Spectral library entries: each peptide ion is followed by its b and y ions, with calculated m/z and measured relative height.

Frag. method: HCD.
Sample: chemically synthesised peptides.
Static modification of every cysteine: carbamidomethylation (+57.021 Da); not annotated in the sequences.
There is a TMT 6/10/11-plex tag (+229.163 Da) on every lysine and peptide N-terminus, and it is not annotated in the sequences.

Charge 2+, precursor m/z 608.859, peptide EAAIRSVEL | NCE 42
(501.287 | 100) = b3
(614.371 | 43) = b4
(385.740 | 36) = b5++
(359.213 | 34) = b1
(858.504 | 33) = y8
(430.250 | 30) = b2
(543.311 | 22) = b8++
(429.256 | 20) = b6++
(132.102 | 12) = y1
(787.467 | 10) = y7
(478.790 | 9) = b7++
(603.346 | 8) = y5
(429.756 | 7) = y8++
(716.430 | 5) = y6
(360.213 | 4) = y3
(261.145 | 3) = y2

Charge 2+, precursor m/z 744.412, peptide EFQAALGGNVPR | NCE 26
(359.213 | 100) = b1
(1129.611 | 79) = y11
(1216.652 | 72) = b10
(776.414 | 70) = b5
(634.340 | 58) = b3
(272.172 | 56) = y2
(889.498 | 52) = b6
(854.484 | 49) = y9
(705.377 | 48) = b4
(982.543 | 46) = y10
(599.326 | 45) = y6
(1117.584 | 45) = b9
(783.447 | 43) = y8
(506.281 | 42) = b2
(712.410 | 40) = y7
(371.240 | 11) = y3
(542.305 | 10) = y5
(946.520 | 10) = b7
(175.119 | 9) = y1

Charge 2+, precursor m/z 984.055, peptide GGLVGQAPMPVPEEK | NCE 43
(731.414 | 100) = y4
(457.297 | 92) = b3
(741.446 | 70) = b6
(344.213 | 55) = b2
(376.276 | 51) = y1
(556.366 | 51) = b4
(613.387 | 47) = b5
(812.483 | 40) = b7
(505.318 | 32) = y2
(287.192 | 18) = b1
(927.535 | 18) = y6
(1040.576 | 8) = b9
(634.361 | 7) = y3
(830.482 | 6) = y5
(909.536 | 4) = b8
(1155.628 | 4) = y8
(1058.575 | 2) = y7

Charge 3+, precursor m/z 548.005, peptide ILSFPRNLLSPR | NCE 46
(543.370 | 100) = b3
(456.338 | 61) = b2
(343.254 | 55) = b1
(175.119 | 45) = y1
(472.288 | 45) = y4
(690.439 | 42) = b4
(699.415 | 41) = y6
(529.321 | 34) = b7++
(272.172 | 30) = y2
(585.372 | 27) = y5
(359.204 | 23) = y3
(585.863 | 19) = b8++
(650.380 | 12) = y11++
(476.788 | 10) = y8++
(642.406 | 7) = b9++
(550.322 | 5) = y9++
(593.838 | 5) = y10++
(685.922 | 3) = b10++

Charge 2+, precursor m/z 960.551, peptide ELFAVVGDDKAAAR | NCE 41
(359.213 | 100) = b1
(745.488 | 66) = y5
(472.297 | 56) = b2
(619.365 | 53) = b3
(690.402 | 50) = b4
(860.515 | 37) = y6
(175.119 | 26) = y1
(789.471 | 25) = b5
(1131.632 | 11) = y9
(1032.564 | 10) = y8
(388.230 | 8) = y4
(1301.737 | 8) = y11
(888.539 | 7) = b6
(1230.700 | 7) = y10
(975.542 | 6) = y7
(1448.806 | 6) = y12
(317.193 | 5) = y3
(1175.615 | 5) = b9
(246.156 | 4) = y2
(766.940 | 3) = b10++
(1060.588 | 3) = b8
(802.458 | 2) = b11++
(837.977 | 2) = b12++
(1561.890 | 2) = y13

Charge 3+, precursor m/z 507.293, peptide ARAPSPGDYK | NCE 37
(491.269 | 100) = b8++
(539.339 | 68) = y2
(808.440 | 35) = y5
(711.387 | 33) = y4
(404.724 | 32) = y5++
(376.276 | 24) = y1
(229.158 | 16) = b2++
(654.366 | 14) = y3
(356.719 | 13) = b5++
(981.531 | 12) = b8
(992.525 | 7) = y7
(264.676 | 6) = b3++
(895.472 | 6) = y6
(457.308 | 4) = b2
(313.203 | 3) = b4++
(433.756 | 3) = b7++
(572.801 | 3) = b9++
(301.207 | 2) = b1
(528.346 | 2) = b3
(1063.562 | 2) = y8
(1144.595 | 2) = b9
(448.240 | 1) = y6++
(532.285 | 1) = y8++
(610.335 | 1) = y9++
(866.505 | 1) = b7

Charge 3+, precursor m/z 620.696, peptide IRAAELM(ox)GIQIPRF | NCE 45
(385.740 | 100) = b5++
(419.240 | 64) = y3
(660.383 | 50) = y5
(830.488 | 39) = y7
(770.472 | 35) = b5
(442.282 | 32) = b6++
(343.254 | 31) = b1
(250.181 | 29) = b2++
(532.324 | 27) = y4
(544.310 | 23) = b8++
(515.799 | 18) = b7++
(321.218 | 15) = b4++
(166.086 | 14) = y1
(773.467 | 10) = y6
(600.852 | 9) = b9++
(883.556 | 8) = b6
(285.700 | 7) = b3++
(322.187 | 7) = y2
(641.430 | 6) = b4
(759.417 | 5) = y13++
(664.882 | 4) = b10++

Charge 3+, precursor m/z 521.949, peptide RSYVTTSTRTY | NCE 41
(829.405 | 100) = y7
(627.310 | 92) = y5
(728.357 | 92) = y6
(237.155 | 56) = b2++
(193.639 | 44) = b1++
(512.785 | 44) = b7++
(182.081 | 42) = y1
(318.687 | 40) = b3++
(469.269 | 38) = b6++
(540.278 | 37) = y4
(418.745 | 33) = b5++
(283.129 | 27) = y2
(563.309 | 27) = b8++
(636.367 | 25) = b3
(928.473 | 23) = y8
(368.221 | 17) = b4++
(735.435 | 12) = b4
(1178.569 | 12) = y10
(386.271 | 10) = b1
(439.230 | 10) = y3
(1091.537 | 10) = y9
(473.303 | 8) = b2
(836.483 | 8) = b5
(937.530 | 4) = b6
(1024.562 | 4) = b7
(1125.610 | 4) = b8

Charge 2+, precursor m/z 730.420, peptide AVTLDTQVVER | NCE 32
(731.405 | 100) = y6
(729.434 | 92) = b5
(175.119 | 51) = y1
(301.207 | 46) = b1
(1060.563 | 42) = y9
(1159.632 | 39) = y10
(400.276 | 36) = b2
(958.541 | 30) = b7
(959.516 | 24) = y8
(1057.609 | 24) = b8
(1285.720 | 22) = b10
(501.323 | 19) = b3
(614.407 | 15) = b4
(846.432 | 14) = y7
(1156.677 | 12) = b9
(830.482 | 8) = b6
(502.298 | 6) = y4
(403.230 | 4) = y3
(304.162 | 3) = y2
(630.357 | 3) = y5

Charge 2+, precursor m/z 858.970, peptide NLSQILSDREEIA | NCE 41
(344.213 | 100) = b1
(672.388 | 79) = b4
(617.325 | 69) = y5
(785.472 | 48) = b5
(457.297 | 39) = b2
(544.329 | 39) = b3
(898.556 | 22) = b6
(932.468 | 17) = y8
(1260.643 | 16) = y11
(757.904 | 10) = b11++
(819.384 | 10) = y7
(1045.552 | 10) = y9
(628.862 | 9) = b9++
(1100.615 | 8) = b8
(1373.727 | 7) = y12
(203.139 | 6) = y2
(732.352 | 6) = y6
(1173.611 | 6) = y10
(693.383 | 5) = b10++
(985.588 | 5) = b7
(814.446 | 4) = b12++
(523.280 | 3) = y9++

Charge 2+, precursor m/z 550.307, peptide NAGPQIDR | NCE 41
(175.119 | 100) = y1
(472.272 | 62) = b3
(697.383 | 39) = b5
(415.250 | 27) = b2
(344.213 | 25) = b1
(925.494 | 19) = b7
(685.363 | 14) = y6
(756.400 | 13) = y7
(628.341 | 6) = y5
(403.230 | 4) = y3
(569.324 | 4) = b4
(314.674 | 3) = y5++

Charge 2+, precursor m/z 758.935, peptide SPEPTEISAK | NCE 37
(317.202 | 100) = b1
(974.572 | 82) = y7
(534.345 | 68) = y3
(543.298 | 65) = b3
(1200.667 | 54) = y9
(376.276 | 44) = y1
(647.429 | 38) = y4
(447.313 | 29) = y2
(870.441 | 28) = b6
(776.472 | 16) = y5
(877.519 | 13) = y6
(1070.557 | 10) = b8
(487.790 | 9) = y7++
(741.398 | 8) = b5
(983.525 | 8) = b7
(1103.615 | 5) = y8
(414.255 | 4) = b2
(1141.594 | 4) = b9

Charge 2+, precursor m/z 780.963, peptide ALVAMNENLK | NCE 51
(301.207 | 100) = b1
(414.291 | 65) = b2
(513.360 | 31) = b3
(584.397 | 17) = b4
(376.276 | 12) = y1
(489.360 | 4) = y2
(603.403 | 2) = y3
(715.437 | 2) = b5
(829.480 | 1) = b6